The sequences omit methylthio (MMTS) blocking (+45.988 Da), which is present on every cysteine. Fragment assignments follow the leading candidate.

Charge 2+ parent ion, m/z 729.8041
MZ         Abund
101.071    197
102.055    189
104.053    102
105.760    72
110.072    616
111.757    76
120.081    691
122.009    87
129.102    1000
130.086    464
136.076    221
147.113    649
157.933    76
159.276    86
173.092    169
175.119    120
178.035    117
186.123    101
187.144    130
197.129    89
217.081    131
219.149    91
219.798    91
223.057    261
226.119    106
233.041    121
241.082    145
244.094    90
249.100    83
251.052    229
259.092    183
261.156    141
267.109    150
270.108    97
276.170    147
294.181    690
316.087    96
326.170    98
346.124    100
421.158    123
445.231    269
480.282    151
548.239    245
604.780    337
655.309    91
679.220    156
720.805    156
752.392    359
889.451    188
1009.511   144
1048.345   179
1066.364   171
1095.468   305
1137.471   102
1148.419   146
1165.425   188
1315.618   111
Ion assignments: 101.071 imm. Q, 110.072 imm. H, 120.081 imm. F, 122.009 a1, 129.102 y1-H2O, 130.086 y1-NH3, 147.113 y1, 223.057 a2, 233.041 b2-H2O, 251.052 b2, 276.170 y2-H2O, 294.181 y2, 346.124 b3-H2O, 421.158 b4, 445.231 y8 2+, 480.282 y4, 548.239 y10 2+, 604.780 y11 2+, 655.309 y12 2+, 720.805 parent-H2O 2+, 752.392 y7, 889.451 y8, 1048.345 b10-H2O, 1066.364 b10, 1095.468 y10, 1165.425 b11
Ranking:
  CTLGCHGSQSVFK 99%
Mods: only the fixed ones
Elemental formula: C59H95N17O18S4
Monoisotopic mass: 1457.5924 Da
Error: +0.9 ppm
Bond coverage: 10 of 12
Protein match: Apolipophorins (LOC103518760, A0A3Q0JGS1)
Location: 5-17
Neutral mass: 1457.594 Da

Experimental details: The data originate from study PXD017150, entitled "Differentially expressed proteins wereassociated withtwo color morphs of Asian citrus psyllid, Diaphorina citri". Sample origin: Diaphorina citri. Protein cleavage by trypsin. Analysis was carried out on Q Exactive.